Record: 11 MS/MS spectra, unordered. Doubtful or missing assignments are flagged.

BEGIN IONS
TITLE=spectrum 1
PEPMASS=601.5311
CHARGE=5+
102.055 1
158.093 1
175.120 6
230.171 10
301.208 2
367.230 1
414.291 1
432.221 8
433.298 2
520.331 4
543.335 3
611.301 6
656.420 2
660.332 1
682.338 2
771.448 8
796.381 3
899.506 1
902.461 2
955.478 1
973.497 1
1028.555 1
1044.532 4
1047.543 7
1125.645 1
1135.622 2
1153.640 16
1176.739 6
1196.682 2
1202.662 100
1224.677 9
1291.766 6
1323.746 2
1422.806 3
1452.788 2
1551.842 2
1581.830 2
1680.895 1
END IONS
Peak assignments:
1153.64: b6
230.17: cleaved tag
1224.68: b7
1291.77: y8
1176.74: y7
611.30: b3
520.33: y3
796.38: b5
1422.81: y9
1581.83: b10
1452.79: b9
1135.62: b6-H2O
1323.75: b8
433.30: y2
682.34: b4
1196.68: a7
1551.84: y10
102.06: immonium E
1680.90: y11
367.23: b1
1125.65: a6
Best match: [+229.1629]-HEDANK[+229.1629]AVEEMN[+0.9840]GK[+229.1629]EISGK[+229.1629] (prob. 98%)
Molecular formula: C117[13C]16H219N29[15N]4O42S
Cleavages seen: 13 of 18

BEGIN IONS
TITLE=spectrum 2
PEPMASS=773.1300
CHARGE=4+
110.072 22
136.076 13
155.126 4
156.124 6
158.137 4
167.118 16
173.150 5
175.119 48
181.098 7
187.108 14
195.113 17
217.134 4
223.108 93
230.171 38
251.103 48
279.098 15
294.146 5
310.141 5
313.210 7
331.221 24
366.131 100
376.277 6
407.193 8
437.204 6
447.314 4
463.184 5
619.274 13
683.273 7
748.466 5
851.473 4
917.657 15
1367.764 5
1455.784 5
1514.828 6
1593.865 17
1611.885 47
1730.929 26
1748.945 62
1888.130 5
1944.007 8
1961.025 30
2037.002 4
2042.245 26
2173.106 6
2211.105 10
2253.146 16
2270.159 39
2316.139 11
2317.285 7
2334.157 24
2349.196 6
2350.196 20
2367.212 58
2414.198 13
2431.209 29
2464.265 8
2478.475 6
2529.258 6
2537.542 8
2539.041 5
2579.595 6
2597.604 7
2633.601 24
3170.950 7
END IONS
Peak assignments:
366.13: b3
223.11: a2
1748.95: y12
2367.21: y18-CH4SO
175.12: y1
251.10: b2
1611.89: y11
2270.16: y17-CH4SO
230.17: cleaved tag
1961.03: y14
2431.21: y18
1730.93: y12-H2O
331.22: y2
2334.16: y17
110.07: immonium H
1593.87: y11-H2O
195.11: int PP
167.12: int PP-CO
279.10: int YD
136.08: immonium Y
2414.20: y18-NH3
2316.14: y17-H2O
2464.27: y19-CH4SO
1944.01: y14-NH3
683.27: int PPM[+15.9949]EPD
313.21: y2-H2O
1514.83: y10
2173.11: y16-CH4SO
1367.76: y9
Best match: SYDVPPPPM[+15.9949]EPDHPFYSNISK[+229.1629]DRR (prob. 65%); or SYDVPPPP[+15.9949]MEPDHPFYSNISK[+229.1629]DRR (prob. 20%)

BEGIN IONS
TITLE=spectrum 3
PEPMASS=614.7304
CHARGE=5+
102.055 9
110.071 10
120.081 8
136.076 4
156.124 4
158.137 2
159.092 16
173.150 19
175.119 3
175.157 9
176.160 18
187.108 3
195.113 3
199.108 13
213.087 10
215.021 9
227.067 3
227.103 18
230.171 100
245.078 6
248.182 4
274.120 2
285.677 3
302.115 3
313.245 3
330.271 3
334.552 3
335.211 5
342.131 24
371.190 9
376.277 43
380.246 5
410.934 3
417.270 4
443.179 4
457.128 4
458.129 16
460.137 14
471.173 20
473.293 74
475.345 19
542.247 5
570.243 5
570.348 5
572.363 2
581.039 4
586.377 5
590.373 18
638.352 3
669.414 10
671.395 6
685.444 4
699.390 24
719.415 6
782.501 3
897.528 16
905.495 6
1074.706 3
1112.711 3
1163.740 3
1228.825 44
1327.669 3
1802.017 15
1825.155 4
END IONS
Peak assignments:
230.17: cleaved tag
473.29: b2
376.28: y1
699.39: b4
342.13: int DPE
471.17: int EPED
475.35: y2
590.37: y3
159.09: immonium W
897.53: int PDVK[+229.1629]LD
1802.02: y11
669.41: int PDVK[+229.1629]
102.06: immonium E
719.42: y4
905.50: y5
671.40: a4
586.38: int K[+229.1629]LD
570.24: int PEDEV
570.35: b3
685.44: int DVK[+229.1629]L
782.50: int PDVK[+229.1629]L
330.27: a1
285.68: b3(2+)
572.36: y3-H2O
Best match: K[+229.1629]DPEPEDEVPDVK[+229.1629]LDWEDVK[+229.1629] (prob. 85%); or [+229.1629]-KDPEPEDEVPDVK[+229.1629]LDWEDVK[+229.1629] (prob. 5%)
Molecular formula: C129[13C]12H220N27[15N]3O45
Cleavages seen: 9 of 19

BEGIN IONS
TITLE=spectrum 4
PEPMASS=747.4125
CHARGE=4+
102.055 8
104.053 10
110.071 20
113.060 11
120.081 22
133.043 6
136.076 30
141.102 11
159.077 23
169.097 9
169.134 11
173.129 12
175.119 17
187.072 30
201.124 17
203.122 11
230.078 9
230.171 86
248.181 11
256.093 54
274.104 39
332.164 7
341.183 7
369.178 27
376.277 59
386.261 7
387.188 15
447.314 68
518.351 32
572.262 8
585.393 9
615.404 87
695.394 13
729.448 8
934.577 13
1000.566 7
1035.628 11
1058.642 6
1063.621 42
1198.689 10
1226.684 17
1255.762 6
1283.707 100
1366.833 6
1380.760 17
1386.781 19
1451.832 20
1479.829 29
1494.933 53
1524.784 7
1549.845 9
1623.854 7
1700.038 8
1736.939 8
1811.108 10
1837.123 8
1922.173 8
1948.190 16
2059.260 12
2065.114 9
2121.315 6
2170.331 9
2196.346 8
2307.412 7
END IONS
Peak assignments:
615.40: y4
230.17: cleaved tag
447.31: y2
376.28: y1
256.09: b3-H2O
274.10: b3
518.35: y3
187.07: b2
369.18: b4-H2O
159.08: a2
387.19: b4
1811.11: y13
104.05: immonium M
585.39: int LK[+229.1629]N
729.45: y5
332.16: int SLM
1000.57: y8
Best match: DASLMVTNDGATILK[+229.1629]NIGVDNPAAK[+229.1629] (prob. 90%)
Molecular formula: C123[13C]8H222N32[15N]2O42S
Cleavages seen: 10 of 24

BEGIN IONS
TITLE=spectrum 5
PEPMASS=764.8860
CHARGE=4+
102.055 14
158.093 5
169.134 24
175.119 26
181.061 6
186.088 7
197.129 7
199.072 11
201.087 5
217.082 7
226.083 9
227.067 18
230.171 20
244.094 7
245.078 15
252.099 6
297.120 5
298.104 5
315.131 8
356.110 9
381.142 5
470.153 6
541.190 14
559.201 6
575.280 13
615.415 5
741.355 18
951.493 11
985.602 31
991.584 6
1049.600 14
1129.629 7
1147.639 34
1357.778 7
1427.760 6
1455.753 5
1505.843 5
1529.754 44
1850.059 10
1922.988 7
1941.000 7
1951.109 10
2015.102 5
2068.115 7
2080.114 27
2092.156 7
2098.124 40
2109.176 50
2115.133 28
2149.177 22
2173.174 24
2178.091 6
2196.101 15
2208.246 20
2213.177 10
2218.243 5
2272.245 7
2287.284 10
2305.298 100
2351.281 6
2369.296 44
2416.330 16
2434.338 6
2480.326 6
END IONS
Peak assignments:
2305.30: y17-CH4SO
2109.18: y15-CH4SO
2369.30: y17
985.60: y7-CH4SO
175.12: y1
2173.17: y15
230.17: cleaved tag
2208.25: y16-CH4SO
227.07: b2-H2O
245.08: b2
1049.60: y7
102.06: a1
541.19: b5-H2O
1850.06: y12-CH4SO
1951.11: y13-CH4SO
356.11: b3-H2O
315.13: int ENA
2272.25: y16
217.08: a2
2480.33: y18-H2O
559.20: b5
470.15: b4-H2O
2434.34: y18-CH4SO
2351.28: y17-H2O
158.09: y1-NH3
615.42: y3-CH4SO
297.12: int ENA-H2O
2015.10: y13
Best match: EDENAEPVGTTYQK[+229.1629]TDAAVEM[+15.9949]K[+229.1629]R (prob. 90%)
Molecular formula: C123[13C]8H212N32[15N]2O47S
Cleavages seen: 8 of 22

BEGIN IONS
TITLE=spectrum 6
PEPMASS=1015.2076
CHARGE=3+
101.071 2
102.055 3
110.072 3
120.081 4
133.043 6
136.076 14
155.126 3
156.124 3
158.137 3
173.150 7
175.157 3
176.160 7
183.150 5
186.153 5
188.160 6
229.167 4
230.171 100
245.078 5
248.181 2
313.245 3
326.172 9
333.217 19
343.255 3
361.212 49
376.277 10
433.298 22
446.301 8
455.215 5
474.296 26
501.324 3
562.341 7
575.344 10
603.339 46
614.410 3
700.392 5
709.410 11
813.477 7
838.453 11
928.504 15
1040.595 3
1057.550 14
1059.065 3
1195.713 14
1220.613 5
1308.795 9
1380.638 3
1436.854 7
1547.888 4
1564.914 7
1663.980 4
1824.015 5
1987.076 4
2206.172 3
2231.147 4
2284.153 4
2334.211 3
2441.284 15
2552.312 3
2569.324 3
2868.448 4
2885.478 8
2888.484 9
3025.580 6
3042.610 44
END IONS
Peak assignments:
230.17: cleaved tag
361.21: b1
603.34: b3
474.30: b2
433.30: y2
333.22: a1
928.50: b6
2441.28: y16
1057.55: b7
136.08: immonium Y
1195.71: y6
709.41: y4
838.45: y5
575.34: a3
376.28: y1
1308.80: y7
326.17: int PID
446.30: a2
562.34: y3
813.48: b5
1564.91: y9
1436.85: y8
133.04: immonium C(cam)
455.22: int EPID
245.08: int DE
700.39: b4
1220.61: b8
1824.02: y11
1663.98: y10
1987.08: y12
120.08: immonium F
1547.89: y9-NH3
2231.15: y14
2206.17: b14
1380.64: b9
102.06: immonium E
2552.31: y17-H2O
101.07: immonium Q
Best match: [+229.1629]-MIEPIDEYC[+57.0215]VQQLK[+229.1629]EFEGK[+229.1629] (prob. 99%)
Molecular formula: C128[13C]12H222N27[15N]3O40S2
Cleavages seen: 18 of 18
Termini: one end was not made by the enzyme

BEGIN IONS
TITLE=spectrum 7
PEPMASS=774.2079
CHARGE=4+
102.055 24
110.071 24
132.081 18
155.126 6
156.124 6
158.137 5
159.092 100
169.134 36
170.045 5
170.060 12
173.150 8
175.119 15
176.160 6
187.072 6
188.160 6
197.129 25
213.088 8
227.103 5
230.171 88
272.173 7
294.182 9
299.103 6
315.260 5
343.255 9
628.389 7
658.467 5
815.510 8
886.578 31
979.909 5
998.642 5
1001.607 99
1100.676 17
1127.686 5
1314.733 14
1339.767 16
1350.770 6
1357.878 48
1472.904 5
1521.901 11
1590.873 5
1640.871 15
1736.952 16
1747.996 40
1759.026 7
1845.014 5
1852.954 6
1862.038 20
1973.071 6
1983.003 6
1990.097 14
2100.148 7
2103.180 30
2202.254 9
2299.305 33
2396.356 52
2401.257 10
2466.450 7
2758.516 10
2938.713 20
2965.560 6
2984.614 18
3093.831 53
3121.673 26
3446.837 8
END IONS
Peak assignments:
230.17: cleaved tag
3093.83: precursor
1357.88: y11
1100.68: b6
1736.95: b12
175.12: y1
343.26: b1
628.39: b4
2466.45: y19
1350.77: b8
315.26: a1
1472.90: y12
Best match: [+229.1629]-IVADK[+229.1629]DYSVTAN[+0.9840]SK[+229.1629]IVVVTAGVR (prob. 80%)

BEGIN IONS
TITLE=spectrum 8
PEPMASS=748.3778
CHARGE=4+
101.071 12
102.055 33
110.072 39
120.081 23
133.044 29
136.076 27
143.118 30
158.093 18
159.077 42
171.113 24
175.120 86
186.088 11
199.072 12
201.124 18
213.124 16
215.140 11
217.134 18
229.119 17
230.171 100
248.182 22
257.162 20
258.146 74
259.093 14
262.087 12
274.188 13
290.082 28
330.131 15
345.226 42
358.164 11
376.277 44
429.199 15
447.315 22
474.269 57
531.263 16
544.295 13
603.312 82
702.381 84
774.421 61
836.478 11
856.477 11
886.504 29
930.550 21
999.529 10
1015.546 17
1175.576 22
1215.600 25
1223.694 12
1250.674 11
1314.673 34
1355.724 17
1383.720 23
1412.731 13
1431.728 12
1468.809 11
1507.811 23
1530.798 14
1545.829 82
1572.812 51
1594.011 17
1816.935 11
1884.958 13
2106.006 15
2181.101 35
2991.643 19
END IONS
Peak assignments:
230.17: cleaved tag
175.12: y1
702.38: y6
603.31: y5
258.15: b3
474.27: y4
159.08: b2
345.23: y3
110.07: immonium H
102.06: immonium E
886.50: y8
133.04: immonium C(cam)
120.08: immonium F
1507.81: b13-CH4SO
1175.58: y10
257.16: y2-NH3
158.09: y1-NH3
1015.55: y9
429.20: int AVEE
330.13: int EEA
274.19: y2
1223.69: b10
358.16: int VEE
Best match: TGVVTDGVK[+229.1629]HSM[+15.9949]NPFC[+57.0215]EIAVEEAVR (prob. 90%); or TGVVTDGVK[+229.1629]HSMNP[+15.9949]FC[+57.0215]EIAVEEAVR (prob. 5%)
Molecular formula: C125[13C]4H209N34[15N]O42S2
Cleavages seen: 12 of 24

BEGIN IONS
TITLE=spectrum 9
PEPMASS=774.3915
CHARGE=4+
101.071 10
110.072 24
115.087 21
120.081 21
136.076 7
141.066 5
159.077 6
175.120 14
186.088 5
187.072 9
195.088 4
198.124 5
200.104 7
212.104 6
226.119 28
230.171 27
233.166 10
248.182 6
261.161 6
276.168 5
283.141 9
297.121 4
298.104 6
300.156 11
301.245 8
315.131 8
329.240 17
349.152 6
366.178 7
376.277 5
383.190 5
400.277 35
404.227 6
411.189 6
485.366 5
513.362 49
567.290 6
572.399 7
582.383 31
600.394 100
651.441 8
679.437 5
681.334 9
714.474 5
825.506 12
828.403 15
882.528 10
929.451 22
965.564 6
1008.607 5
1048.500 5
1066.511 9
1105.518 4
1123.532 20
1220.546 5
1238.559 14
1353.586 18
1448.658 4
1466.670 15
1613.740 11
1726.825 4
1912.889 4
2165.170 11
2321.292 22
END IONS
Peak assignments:
600.39: b4
513.36: b3
400.28: b2
582.38: b4-H2O
226.12: int PQ
230.17: cleaved tag
110.07: immonium H
929.45: y7
120.08: immonium F
1123.53: y9
1353.59: y11
329.24: b1
1466.67: y12
828.40: y6
1238.56: y10
175.12: y1
825.51: b6
1613.74: y13
300.16: int GEL
101.07: immonium Q
882.53: b7
233.17: int LF-CO
283.14: int PQG
1066.51: y8
681.33: y5
187.07: int GE
315.13: int QGE
301.25: a1
572.40: a4
136.08: immonium Y
200.10: int AQ
261.16: int LF
404.23: y3
567.29: y4
965.56: b8-H2O
159.08: int GT
276.17: y2
679.44: b5-H2O
186.09: int QG
485.37: a3
1220.55: y10-H2O
198.12: int PQ-CO
141.07: int GT-H2O
1048.50: y8-H2O
195.09: int GH
297.12: int QGE-H2O
1912.89: y16
1448.66: y12-H2O
1105.52: y9-H2O
1726.83: y14
Best match: [+229.1629]-VALSPQGTAQGELFLDDGHTFNYQTR (prob. 99%)
Molecular formula: C134[13C]4H209N36[15N]O44
Cleavages seen: 21 of 25
Termini: one end was not made by the enzyme

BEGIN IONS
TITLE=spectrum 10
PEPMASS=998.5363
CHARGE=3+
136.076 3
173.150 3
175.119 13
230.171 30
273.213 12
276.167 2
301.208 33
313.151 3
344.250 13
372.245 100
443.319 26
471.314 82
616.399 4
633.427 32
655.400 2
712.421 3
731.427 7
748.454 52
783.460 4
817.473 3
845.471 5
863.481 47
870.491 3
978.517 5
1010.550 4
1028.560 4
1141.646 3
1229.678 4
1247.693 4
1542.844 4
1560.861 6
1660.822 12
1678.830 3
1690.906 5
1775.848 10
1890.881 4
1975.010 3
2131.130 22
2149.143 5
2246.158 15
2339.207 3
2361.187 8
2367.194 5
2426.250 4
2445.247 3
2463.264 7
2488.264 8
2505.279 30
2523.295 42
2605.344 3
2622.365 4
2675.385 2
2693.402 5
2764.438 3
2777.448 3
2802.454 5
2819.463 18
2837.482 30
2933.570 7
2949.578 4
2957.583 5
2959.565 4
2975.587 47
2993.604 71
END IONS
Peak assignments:
372.25: b2
471.31: b3
2993.60: precursor
748.45: y4
863.48: y5
2523.30: y21
301.21: b1
633.43: y3
230.17: cleaved tag
2505.28: y21-H2O
443.32: a3
2131.13: b19
2246.16: b20
344.25: a2
175.12: y1
273.21: a1
2361.19: b21
731.43: y4-NH3
1560.86: y11
2693.40: y23
845.47: y5-H2O
2802.45: b23-NH3
978.52: y6
783.46: b7
1028.56: b10
1247.69: y8
2622.37: y22
1229.68: y8-H2O
1010.55: b10-H2O
2426.25: y20
1542.84: y11-H2O
616.40: y3-NH3
136.08: immonium Y
1141.65: b11
2605.34: y22-NH3
313.15: int PSGA
712.42: b6
2339.21: y19
870.49: b8
276.17: y2
2675.39: y23-H2O
655.40: b5
Best match: [+229.1629]-AAVPSGASTGIYEALELRDN[+0.9840]DK[+229.1629]TR (prob. 99%)
Molecular formula: C123[13C]8H215N33[15N]2O44
Cleavages seen: 18 of 23

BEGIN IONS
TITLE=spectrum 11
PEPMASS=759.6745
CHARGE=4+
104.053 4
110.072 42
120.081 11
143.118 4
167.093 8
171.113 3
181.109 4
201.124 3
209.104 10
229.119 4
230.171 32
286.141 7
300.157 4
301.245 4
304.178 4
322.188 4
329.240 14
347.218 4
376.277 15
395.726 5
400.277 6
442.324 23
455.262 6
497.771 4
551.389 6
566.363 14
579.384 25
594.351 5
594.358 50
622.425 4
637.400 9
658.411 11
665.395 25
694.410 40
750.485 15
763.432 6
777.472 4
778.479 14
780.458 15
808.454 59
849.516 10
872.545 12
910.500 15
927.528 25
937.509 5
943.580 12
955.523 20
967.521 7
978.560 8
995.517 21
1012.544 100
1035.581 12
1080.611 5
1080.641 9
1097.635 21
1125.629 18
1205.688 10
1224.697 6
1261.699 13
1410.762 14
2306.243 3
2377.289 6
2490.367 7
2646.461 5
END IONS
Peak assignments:
1012.54: b7
808.45: b5
110.07: immonium H
694.41: b4
230.17: cleaved tag
579.38: b3
927.53: a6
442.32: b2
995.52: b7-NH3
1097.64: a8
955.52: b6
1125.63: b8
780.46: a5
376.28: y1
329.24: b1
1410.76: b11
943.58: y7
872.55: y6
658.41: y4
120.08: immonium F
209.10: int HA
1080.64: y8
286.14: int VEG
551.39: a3
1224.70: b9
395.73: b5-H2O(2+)
937.51: b6-H2O
300.16: int EGL
301.25: a1
104.05: immonium M
229.12: int VE
143.12: int GI-CO
497.77: b7-H2O(2+)
322.19: int HAI
181.11: int HA-CO
201.12: int TV
171.11: int GI
Best match: [+229.1629]-VIHDNFGIVEGLMTTVHAITAT[-18.0106]QK[+229.1629] (prob. 70%); or [+229.1629]-VIHDNFGIVEGLMTTVHAIT[-18.0106]ATQK[+229.1629] (prob. 10%)

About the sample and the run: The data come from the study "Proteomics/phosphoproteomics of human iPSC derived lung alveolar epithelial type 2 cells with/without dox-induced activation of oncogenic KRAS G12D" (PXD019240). This one is from Homo sapiens. Digestion of the proteins employed trypsin. MS/MS acquired on Q Exactive HF-X. Charge deconvolution was applied to those fragments whose charge was readable.